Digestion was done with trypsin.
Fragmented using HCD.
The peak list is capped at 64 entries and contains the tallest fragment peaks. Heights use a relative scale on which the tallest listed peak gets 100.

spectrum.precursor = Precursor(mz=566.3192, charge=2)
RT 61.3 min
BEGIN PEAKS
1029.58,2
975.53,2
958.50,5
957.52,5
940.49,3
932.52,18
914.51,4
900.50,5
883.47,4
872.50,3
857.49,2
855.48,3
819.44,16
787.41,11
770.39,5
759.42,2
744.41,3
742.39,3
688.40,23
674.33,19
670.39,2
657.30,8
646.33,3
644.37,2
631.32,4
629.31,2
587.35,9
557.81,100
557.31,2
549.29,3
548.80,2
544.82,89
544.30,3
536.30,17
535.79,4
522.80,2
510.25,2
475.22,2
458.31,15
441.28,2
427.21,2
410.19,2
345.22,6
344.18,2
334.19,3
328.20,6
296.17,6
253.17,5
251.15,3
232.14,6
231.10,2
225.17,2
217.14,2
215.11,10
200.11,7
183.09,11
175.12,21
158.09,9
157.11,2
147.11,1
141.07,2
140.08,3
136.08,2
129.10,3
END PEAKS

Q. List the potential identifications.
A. [+43.0058]-RLMTEILGR
Est. probability: 0.99

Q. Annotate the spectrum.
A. y1-H2O 157.11, y1-NH3 158.09, y1 175.12, b1 200.11, y2-NH3 215.11, int. TE 231.10, y2 232.14, b2-NH3 296.17, y3-NH3 328.20, int. TEI 344.18, y3 345.22, b3-NH3 427.21, y4-NH3 441.28, y4 458.31, int. LMTE 475.22, p-H2O++ 557.31, p-NH3++ 557.81, y5 587.35, a5 646.33, b5-NH3 657.30, y6-H2O 670.39, b5 674.33, y6 688.40, a6 759.42, b6-NH3 770.39, b6 787.41, y7 819.44, a7 872.50, b7-NH3 883.47, b7 900.50, y8-H2O 914.51, y8 932.52, b8-NH3 940.49, b8 957.52

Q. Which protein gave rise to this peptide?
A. Cleavage and polyadenylation specificity factor subunit 5 (NUDT21, O43809), residues 123 to 131.

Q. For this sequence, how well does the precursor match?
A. With a calculated m/z of 566.3188, the error comes to +0.7 ppm.

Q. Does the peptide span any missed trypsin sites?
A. Number missed: 1, directly after R1.

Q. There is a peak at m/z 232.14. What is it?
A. The peak at m/z 232.14 is y2: the last 2 residues (GR), charge 1+.